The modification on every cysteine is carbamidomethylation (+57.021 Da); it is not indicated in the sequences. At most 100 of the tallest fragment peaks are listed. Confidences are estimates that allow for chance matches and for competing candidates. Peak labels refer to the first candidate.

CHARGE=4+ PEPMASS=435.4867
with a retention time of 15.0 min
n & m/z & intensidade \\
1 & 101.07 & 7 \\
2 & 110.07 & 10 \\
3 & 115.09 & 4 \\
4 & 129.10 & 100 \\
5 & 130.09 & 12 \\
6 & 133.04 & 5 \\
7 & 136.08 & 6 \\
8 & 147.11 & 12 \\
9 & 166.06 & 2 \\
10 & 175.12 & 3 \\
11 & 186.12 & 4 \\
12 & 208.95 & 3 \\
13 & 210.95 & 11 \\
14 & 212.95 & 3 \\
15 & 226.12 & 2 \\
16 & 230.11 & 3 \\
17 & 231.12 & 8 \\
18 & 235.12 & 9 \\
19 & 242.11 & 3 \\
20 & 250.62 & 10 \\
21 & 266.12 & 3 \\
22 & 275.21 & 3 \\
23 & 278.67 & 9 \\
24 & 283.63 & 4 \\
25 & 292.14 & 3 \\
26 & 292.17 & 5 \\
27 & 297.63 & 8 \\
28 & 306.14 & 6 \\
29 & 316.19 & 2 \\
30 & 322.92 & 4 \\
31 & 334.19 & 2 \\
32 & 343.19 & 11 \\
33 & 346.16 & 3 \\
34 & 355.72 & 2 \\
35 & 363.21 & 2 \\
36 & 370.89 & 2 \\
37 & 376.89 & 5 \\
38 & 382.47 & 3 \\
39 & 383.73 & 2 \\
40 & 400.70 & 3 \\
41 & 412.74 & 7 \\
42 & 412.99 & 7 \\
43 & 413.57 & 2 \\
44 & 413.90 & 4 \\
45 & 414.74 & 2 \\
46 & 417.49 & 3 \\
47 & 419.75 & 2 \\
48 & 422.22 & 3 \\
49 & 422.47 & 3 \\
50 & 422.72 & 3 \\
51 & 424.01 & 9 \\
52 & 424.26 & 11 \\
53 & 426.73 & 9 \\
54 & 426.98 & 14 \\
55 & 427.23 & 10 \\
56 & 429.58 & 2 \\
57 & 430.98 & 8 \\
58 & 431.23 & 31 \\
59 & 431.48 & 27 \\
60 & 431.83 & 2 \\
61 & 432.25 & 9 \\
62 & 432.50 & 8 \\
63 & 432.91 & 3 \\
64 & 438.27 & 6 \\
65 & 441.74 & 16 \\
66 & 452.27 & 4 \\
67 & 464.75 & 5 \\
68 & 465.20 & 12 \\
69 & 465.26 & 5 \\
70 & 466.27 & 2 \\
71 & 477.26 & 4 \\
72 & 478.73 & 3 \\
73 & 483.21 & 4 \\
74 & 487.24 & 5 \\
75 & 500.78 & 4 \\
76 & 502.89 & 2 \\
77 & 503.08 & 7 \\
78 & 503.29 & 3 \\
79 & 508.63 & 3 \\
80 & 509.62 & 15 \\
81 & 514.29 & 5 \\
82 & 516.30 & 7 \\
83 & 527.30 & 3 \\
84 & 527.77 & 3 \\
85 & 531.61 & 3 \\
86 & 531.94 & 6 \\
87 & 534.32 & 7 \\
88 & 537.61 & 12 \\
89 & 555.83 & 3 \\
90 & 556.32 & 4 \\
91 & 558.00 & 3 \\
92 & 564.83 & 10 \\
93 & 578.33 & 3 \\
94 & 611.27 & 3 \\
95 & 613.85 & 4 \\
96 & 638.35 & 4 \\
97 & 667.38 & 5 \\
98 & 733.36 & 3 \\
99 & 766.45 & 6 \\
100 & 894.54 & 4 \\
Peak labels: {"imm(Q)": 101.07, "imm(H)": 110.07, "y1-H2O": 129.10, "y1-NH3": 130.09, "a1": 133.04, "imm(Y)": 136.08, "y1": 147.11, "b4²⁺": 242.11, "y2": 275.21, "b5-NH3²⁺": 297.63, "b5²⁺": 306.14, "y5²⁺": 334.19, "b3": 346.16, "int(PHK)": 363.21, "y9³⁺": 376.89, "y6²⁺": 383.73, "prec-H2O⁴⁺": 430.98, "prec-NH3⁴⁺": 431.23, "prec-NH3⁴⁺ isotope": 431.48, "y3": 438.27, "b4-H2O": 465.20, "b8-NH3²⁺": 478.73, "b4": 483.21, "b8²⁺": 487.24, "y8²⁺": 516.30, "b9-H2O²⁺": 527.77, "b13³⁺": 531.61, "y9-H2O²⁺": 555.83, "y9-NH3²⁺": 556.32, "y9²⁺": 564.83, "b5": 611.27, "y5": 667.38, "y6": 766.45, "y7": 894.54}
What it could be:
1. CGKHQPHKVTQYKK (99%)
Intensity explained: 49%; Bond coverage: 10 of 13; Neutral mass: 1737.918 Da

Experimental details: Sample organism: Homo sapiens. Experimental condition: strain: K562; material: cytoplasmic fraction; extract: total protein; method: nanoLC-MS/MS Q Exactive Plus, data-dependent; fraction: unfractionated. Proteins were subjected to digestion with trypsin. Ion dissociation was performed by HCD.